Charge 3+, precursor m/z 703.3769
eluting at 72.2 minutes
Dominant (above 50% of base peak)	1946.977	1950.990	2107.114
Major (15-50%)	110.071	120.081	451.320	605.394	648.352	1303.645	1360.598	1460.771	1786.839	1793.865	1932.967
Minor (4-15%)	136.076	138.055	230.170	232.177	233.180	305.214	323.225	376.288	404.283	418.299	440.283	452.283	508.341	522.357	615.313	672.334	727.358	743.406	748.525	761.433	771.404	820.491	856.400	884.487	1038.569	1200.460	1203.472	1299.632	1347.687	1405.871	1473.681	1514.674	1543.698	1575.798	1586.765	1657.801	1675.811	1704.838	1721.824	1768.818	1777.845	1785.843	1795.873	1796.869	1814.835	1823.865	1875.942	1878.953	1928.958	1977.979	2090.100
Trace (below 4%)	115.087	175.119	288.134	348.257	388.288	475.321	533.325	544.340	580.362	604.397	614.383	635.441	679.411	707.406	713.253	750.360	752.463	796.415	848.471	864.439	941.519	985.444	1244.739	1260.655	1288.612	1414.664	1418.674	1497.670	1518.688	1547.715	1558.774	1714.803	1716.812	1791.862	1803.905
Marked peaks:
305.214 whole tag
376.288 a(1)
404.283 b(1)
451.320 y(1)
522.357 y(2)
533.325 b(2)
635.441 y(3)
648.352 b(3)
748.525 y(4)
761.433 b(4)
848.471 b(5)
1260.655 y(8)
1347.687 y(9)
1360.598 b(9)
1460.771 y(10)
1473.681 b(10)
1558.774 y(11)-NH3
1575.798 y(11)
1586.765 b(11)
1657.801 b(12)
1704.838 y(12)
Candidate sequences:
1. (+304.21)-VEDLSTC(+57.02)NDLIAK(+304.21) with a sodium ion in place of a proton (+21.982 Da) (unlocalised), 0.90
Protein match: Oxysterol-binding protein (Osbp, D4A9D8)
Protein's organism: Rattus norvegicus
Measured neutral mass: 2107.109 Da

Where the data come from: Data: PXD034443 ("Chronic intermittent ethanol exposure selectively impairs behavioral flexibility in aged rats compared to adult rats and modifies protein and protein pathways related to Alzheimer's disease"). The sample was obtained from Rattus norvegicus. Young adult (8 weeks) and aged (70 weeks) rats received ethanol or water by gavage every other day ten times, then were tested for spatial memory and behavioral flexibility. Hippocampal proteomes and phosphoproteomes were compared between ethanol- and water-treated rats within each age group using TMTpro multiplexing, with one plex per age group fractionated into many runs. Recorded for this sample: material: hippocampus; time: aged (70 weeks old at start); tmt mix: ethanol gavage and water gavage rats; fraction: 21. The peptides result from digestion with trypsin. Measured on Q Exactive HF.